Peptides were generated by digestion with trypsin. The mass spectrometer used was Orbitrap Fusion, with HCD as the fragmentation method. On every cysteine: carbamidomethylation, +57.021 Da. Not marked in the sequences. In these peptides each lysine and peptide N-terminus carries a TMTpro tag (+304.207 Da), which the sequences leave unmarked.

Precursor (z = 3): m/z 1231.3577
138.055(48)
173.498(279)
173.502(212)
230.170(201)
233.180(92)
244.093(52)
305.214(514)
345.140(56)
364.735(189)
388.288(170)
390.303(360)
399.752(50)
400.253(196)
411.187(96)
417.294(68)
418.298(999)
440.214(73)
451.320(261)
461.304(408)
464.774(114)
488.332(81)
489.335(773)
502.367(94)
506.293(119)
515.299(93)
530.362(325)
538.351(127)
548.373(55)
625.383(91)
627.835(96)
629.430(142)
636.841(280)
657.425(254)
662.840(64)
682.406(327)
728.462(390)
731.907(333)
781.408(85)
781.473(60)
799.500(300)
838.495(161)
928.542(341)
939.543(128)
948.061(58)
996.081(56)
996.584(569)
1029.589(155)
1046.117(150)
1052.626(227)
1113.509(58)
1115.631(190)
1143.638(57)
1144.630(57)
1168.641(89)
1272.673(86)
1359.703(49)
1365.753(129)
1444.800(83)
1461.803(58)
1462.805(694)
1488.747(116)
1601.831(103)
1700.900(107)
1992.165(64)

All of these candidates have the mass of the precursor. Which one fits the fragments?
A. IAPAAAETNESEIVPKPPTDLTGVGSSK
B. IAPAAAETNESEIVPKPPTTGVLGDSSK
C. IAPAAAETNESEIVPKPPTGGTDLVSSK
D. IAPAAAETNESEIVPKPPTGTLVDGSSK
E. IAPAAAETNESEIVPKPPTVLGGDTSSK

A
Count of matched b and y ions: 29 for A, 24 for B, 24 for C, 25 for D and 24 for E.

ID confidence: 99%
Labelled peaks: 244.093 int. NE | 305.214 intact tag | 345.140 int. ETN | 390.303 a1 | 411.187 int. PPTD | 418.298 b1 | 440.214 int. PAAAE | 451.320 y1 | 489.335 b2 | 502.367 int. PK-CO | 530.362 int. PK | 538.351 y2 | 625.383 y3 | 629.430 a4 | 657.425 b4 | 682.406 y4 | 728.462 b5 | 731.907 y12 2+ | 781.473 y5 | 799.500 b6 | 838.495 y6 | 928.542 b7 | 939.543 y7 | 948.061 y13 2+ | 996.584 y14 2+ | 1029.589 b8 | 1046.117 y15 2+ | 1052.626 y8 | 1115.631 b16 2+ | 1143.638 b9 | 1272.673 b10 | 1359.703 b11 | 1365.753 y11 | 1444.800 y12-H2O | 1462.805 y12 | 1488.747 b12 | 1601.831 b13 | 1700.900 b14 | 1992.165 y14